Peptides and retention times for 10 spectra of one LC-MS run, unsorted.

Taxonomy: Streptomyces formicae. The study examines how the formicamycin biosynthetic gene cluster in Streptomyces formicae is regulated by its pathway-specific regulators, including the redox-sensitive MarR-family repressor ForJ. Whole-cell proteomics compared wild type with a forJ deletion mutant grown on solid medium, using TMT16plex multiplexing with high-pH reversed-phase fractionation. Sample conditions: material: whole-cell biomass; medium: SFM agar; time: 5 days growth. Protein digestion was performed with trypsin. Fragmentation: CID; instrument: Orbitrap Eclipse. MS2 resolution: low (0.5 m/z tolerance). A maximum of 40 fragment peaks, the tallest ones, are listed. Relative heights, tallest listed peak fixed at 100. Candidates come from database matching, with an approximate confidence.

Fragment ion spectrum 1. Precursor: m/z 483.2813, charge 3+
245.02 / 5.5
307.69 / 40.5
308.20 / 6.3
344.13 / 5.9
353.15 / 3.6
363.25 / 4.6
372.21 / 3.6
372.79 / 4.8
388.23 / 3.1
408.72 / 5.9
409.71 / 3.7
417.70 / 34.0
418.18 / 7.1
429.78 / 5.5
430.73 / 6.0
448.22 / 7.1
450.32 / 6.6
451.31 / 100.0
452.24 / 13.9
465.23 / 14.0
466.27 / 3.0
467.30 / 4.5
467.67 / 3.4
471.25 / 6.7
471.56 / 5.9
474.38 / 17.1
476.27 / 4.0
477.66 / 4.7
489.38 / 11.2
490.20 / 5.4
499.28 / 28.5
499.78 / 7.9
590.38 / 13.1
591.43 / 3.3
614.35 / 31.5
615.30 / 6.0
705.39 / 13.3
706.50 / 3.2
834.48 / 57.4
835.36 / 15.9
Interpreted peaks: {"y1": 451.31, "b5": 834.48, "y2²⁺": 307.69, "b5²⁺": 417.70, "y2": 614.35, "b6²⁺": 499.28, "b5 isotope": 835.36, "y1 isotope": 452.24, "b4": 705.39, "b3": 590.38, "b2": 489.38, "y2 isotope": 615.30, "b5-H2O²⁺": 408.72, "y4²⁺": 429.78, "y3²⁺": 372.21, "b3 isotope": 591.43, "b4 isotope": 706.50}
Candidate sequences:
1) [TMTpro]-ALTDEYK[TMTpro]: high
Retention time: 59.5 min

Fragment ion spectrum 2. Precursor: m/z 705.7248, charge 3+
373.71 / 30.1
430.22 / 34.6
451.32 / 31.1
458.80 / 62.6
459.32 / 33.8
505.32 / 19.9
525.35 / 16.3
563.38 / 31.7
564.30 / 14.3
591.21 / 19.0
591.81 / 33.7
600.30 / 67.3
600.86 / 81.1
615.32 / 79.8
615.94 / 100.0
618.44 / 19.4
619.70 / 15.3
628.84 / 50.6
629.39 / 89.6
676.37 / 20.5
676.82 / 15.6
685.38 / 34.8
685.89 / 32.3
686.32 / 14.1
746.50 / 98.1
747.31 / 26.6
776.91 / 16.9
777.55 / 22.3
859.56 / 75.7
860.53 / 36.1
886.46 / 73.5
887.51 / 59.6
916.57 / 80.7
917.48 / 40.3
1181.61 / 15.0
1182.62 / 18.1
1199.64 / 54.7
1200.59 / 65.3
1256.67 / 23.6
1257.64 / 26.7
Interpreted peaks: {"b4": 746.50, "b6": 916.57, "b9²⁺": 615.32, "b5": 859.56, "y8": 886.46, "y11²⁺": 600.30, "y11": 1199.64, "y12²⁺": 628.84, "b6 isotope": 917.48, "b5 isotope": 860.53, "y13²⁺": 685.38, "y5": 563.38, "b4 isotope": 747.31, "y12": 1256.67, "y6": 676.37, "b2": 505.32, "b3": 618.44, "y11-NH3": 1182.62, "b12²⁺": 776.91, "y11-H2O": 1181.61, "y5 isotope": 564.30}
Candidate sequences:
1) [TMTpro]-EALQIGPDTPIITTDAR: high
Retention time: 77.8 min

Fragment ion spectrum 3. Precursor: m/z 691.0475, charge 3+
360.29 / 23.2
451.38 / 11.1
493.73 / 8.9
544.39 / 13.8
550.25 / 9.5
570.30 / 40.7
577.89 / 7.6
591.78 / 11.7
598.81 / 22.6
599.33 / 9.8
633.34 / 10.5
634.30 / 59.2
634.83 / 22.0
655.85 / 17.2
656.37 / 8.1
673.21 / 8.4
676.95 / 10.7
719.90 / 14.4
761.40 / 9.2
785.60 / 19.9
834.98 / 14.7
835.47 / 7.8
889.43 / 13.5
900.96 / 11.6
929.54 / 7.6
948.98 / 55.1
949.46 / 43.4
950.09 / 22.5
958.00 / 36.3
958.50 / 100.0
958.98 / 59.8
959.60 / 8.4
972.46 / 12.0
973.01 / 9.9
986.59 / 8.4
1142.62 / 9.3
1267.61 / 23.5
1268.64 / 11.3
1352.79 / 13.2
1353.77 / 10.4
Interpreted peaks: {"b14²⁺": 948.98, "b3²⁺": 360.29, "b11²⁺": 785.60, "b9²⁺": 655.85, "b12²⁺": 834.98, "b10²⁺": 719.90, "y7": 889.43, "y12": 1352.79, "b8²⁺": 591.78, "y12²⁺": 676.95, "y5": 633.34, "y12 isotope": 1353.77, "y10": 1142.62, "y6": 761.40, "b6²⁺": 493.73, "b6": 986.59, "b5": 929.54}
Candidate sequences:
1) [TMTpro]-REEPLGPVQQMVLDR: high
Retention time: 73.8 min

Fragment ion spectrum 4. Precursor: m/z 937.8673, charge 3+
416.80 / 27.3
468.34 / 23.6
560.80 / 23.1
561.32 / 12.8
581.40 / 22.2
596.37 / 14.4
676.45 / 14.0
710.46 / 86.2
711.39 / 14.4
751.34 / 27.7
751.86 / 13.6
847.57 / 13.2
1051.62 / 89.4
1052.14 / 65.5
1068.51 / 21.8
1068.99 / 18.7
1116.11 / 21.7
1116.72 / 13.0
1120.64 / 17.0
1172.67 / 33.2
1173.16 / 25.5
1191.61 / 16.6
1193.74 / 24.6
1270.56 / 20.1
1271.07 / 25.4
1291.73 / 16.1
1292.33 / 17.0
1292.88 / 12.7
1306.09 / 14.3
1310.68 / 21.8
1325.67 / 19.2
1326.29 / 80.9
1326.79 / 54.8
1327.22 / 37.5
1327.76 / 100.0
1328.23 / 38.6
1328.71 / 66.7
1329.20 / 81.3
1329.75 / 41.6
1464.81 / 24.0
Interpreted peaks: {"y18²⁺": 1051.62, "b3": 710.46, "y20²⁺": 1172.67, "y5²⁺": 416.80, "y8": 1193.74, "y11": 1464.81, "b1": 468.34, "b2": 581.40, "b17²⁺": 1068.51, "y19²⁺": 1116.11, "b7": 1120.64, "b8": 1191.61, "b8²⁺": 596.37, "b3 isotope": 711.39, "y4": 676.45}
Candidate sequences:
1) [TMTpro]-YLEPEIAAGVATVFVDRPAGK[TMTpro]: high
Retention time: 97.4 min

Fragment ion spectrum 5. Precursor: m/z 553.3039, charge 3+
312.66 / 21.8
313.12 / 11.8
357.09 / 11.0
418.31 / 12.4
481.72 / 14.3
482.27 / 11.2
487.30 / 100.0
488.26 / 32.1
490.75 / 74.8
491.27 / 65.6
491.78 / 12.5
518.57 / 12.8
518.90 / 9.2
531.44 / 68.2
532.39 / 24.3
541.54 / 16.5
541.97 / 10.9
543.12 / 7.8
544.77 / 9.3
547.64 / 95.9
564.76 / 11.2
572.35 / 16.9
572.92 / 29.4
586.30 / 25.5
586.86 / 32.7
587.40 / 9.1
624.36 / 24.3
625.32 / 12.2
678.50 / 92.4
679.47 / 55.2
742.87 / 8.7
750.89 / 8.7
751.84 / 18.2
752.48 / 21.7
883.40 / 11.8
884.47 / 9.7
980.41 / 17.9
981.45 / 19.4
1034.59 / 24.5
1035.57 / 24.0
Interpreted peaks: {"y4": 487.30, "p-H2O³⁺": 547.64, "b3 or b10²⁺": 678.50, "y9²⁺": 490.75, "b2": 531.44, "y4 isotope": 488.26, "b8²⁺": 586.30, "b7": 1034.59, "b2 isotope": 532.39, "y5": 624.36, "y5²⁺": 312.66, "y9": 980.41, "y9-H2O²⁺": 481.72, "b1": 418.31, "y5 isotope": 625.32, "y8": 883.40, "y10²⁺": 564.76, "b11²⁺": 742.87}
Candidate sequences:
1) [TMTpro]-LIFPGSDHPSQR: high
Retention time: 65.5 min

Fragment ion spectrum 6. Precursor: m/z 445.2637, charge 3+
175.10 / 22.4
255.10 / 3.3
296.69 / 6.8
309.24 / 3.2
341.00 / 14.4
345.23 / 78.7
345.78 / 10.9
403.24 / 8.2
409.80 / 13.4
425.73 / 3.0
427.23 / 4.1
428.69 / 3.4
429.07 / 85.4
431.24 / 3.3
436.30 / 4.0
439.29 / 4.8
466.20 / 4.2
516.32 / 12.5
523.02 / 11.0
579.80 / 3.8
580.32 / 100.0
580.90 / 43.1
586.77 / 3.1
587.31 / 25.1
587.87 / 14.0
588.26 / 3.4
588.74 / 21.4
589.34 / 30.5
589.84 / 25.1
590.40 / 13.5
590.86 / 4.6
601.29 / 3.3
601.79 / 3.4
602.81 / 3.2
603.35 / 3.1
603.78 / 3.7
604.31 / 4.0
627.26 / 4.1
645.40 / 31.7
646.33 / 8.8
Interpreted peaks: {"b7²⁺": 580.32, "b3²⁺": 345.23, "y5": 645.40, "y1": 175.10, "b4²⁺": 409.80, "y4": 516.32, "b6²⁺": 523.02, "y5 isotope": 646.33, "y3": 403.24}
Candidate sequences:
1) [TMTpro]-RLDELIDR: high
Retention time: 64.4 min

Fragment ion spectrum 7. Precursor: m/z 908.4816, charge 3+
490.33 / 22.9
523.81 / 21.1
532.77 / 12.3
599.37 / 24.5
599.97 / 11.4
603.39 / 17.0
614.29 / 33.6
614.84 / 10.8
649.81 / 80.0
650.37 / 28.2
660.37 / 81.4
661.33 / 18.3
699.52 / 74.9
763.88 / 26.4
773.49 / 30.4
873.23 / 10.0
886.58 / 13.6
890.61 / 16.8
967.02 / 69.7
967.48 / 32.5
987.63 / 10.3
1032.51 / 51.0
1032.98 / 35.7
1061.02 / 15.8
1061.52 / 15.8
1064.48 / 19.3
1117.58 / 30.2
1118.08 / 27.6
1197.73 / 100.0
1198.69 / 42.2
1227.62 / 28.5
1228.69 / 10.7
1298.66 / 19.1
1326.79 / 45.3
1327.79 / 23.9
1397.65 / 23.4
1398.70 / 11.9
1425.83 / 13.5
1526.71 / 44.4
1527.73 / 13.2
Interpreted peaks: {"y11": 1197.73, "y6": 660.37, "b9²⁺": 649.81, "b10²⁺": 699.52, "b15-H2O²⁺": 967.02, "b16²⁺": 1032.51, "y12": 1326.79, "b11": 1526.71, "y11 isotope": 1198.69, "b8²⁺": 614.29, "y7": 773.49, "b18²⁺": 1117.58, "b8": 1227.62, "b11²⁺": 763.88, "y11²⁺": 599.37, "y12 isotope": 1327.79, "b10": 1397.65, "y4": 490.33, "b7": 1064.48, "b9": 1298.66, "y6 isotope": 661.33, "y5": 603.39, "b17²⁺": 1061.02, "y8": 886.58, "y13": 1425.83, "b11 isotope": 1527.73, "b7²⁺": 532.77, "b10 isotope": 1398.70, "b8 isotope": 1228.69, "y9": 987.63}
Candidate sequences:
1) [TMTpro]-EVDEETGYAVEPLTLLGIDSLR: high
Retention time: 103.9 min

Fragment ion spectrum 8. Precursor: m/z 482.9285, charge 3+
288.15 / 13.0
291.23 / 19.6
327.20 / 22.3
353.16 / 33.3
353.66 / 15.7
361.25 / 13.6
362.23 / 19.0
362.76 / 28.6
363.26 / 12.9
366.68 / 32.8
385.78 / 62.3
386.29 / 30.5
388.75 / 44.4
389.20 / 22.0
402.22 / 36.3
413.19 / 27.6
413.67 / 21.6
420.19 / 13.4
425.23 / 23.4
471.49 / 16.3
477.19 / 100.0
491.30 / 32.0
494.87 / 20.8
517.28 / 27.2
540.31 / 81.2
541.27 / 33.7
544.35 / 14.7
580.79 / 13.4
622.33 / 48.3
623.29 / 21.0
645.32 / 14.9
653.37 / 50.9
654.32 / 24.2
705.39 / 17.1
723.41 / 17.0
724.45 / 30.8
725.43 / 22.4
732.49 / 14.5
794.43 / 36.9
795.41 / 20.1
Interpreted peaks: {"p-H2O³⁺": 477.19, "y4": 540.31, "y5": 653.37, "b3": 622.33, "b5-H2O²⁺": 388.75, "b5": 794.43, "y4 isotope": 541.27, "b2": 491.30, "y6": 724.45, "y6²⁺": 362.76, "y7²⁺": 413.19, "y5 isotope": 654.32, "y3": 425.23, "y5²⁺": 327.20, "b3 isotope": 623.29, "b5 isotope": 795.41, "b4-H2O": 705.39, "b4": 723.41, "b1": 420.19, "y2": 288.15}
Candidate sequences:
1) [TMTpro]-DAMTAIDHLR: high
Retention time: 64.8 min

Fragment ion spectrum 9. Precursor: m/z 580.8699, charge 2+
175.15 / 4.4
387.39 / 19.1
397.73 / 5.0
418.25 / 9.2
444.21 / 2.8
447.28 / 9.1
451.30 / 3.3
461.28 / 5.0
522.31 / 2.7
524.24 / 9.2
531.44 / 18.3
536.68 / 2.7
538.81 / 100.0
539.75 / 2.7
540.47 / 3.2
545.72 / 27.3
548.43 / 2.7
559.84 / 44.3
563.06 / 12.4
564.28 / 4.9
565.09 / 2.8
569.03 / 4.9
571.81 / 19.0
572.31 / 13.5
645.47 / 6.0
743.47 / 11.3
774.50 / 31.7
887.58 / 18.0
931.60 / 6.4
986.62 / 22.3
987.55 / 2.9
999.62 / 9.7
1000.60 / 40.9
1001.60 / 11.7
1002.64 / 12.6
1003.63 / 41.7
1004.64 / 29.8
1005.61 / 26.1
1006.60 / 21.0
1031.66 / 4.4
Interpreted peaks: {"b4": 774.50, "b6": 986.62, "y3": 387.39, "p-H2O²⁺": 571.81, "b2": 531.44, "b5": 887.58, "y6": 743.47, "b1": 418.25, "b3": 645.47, "y1": 175.15, "b6 isotope": 987.55}
Candidate sequences:
1) [TMTpro]-LLNELVR: high
Retention time: 83.9 min

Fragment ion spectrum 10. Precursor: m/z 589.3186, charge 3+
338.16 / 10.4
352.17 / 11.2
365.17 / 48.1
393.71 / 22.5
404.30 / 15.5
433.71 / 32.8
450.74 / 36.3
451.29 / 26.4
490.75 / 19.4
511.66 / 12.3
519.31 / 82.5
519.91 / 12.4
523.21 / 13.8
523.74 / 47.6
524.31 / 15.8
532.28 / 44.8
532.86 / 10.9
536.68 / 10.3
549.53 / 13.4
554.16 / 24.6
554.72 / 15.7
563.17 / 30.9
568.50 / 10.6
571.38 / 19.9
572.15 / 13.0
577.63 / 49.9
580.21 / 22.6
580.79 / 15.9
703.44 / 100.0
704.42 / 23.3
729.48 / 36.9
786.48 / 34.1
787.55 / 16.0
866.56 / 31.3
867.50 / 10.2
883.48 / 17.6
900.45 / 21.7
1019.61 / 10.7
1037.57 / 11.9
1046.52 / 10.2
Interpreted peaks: {"b4": 703.44, "y4": 519.31, "y6²⁺": 365.17, "y9²⁺": 532.28, "y6": 729.48, "y8²⁺": 450.74, "y7": 786.48, "b5": 866.56, "b4 isotope": 704.42, "y7²⁺": 393.71, "y8": 900.45, "b6²⁺": 490.75, "y8-NH3": 883.48, "y7 isotope": 787.55, "y3 or b1": 404.30, "b7": 1037.57, "b7-H2O": 1019.61, "y9-NH3": 1046.52, "b5 isotope": 867.50}
Candidate sequences:
1) [TMTpro]-VADLYNGPIDQTR: high
Retention time: 65.3 min